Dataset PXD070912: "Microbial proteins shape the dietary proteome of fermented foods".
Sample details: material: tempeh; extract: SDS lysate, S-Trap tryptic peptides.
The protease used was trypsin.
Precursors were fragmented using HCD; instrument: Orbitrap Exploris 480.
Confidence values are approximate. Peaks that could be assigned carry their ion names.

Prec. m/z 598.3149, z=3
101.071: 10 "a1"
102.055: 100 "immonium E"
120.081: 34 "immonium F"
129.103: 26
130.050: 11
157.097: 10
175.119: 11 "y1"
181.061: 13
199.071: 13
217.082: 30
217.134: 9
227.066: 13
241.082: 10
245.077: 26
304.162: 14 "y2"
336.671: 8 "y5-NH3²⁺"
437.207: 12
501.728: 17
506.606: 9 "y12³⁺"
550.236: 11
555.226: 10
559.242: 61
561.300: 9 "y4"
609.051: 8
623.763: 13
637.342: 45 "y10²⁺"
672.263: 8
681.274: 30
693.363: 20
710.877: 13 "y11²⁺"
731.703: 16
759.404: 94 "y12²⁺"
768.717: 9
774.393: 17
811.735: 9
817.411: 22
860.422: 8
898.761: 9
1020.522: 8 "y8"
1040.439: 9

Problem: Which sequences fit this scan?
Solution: QFPFPRPPHQKEER, 0.99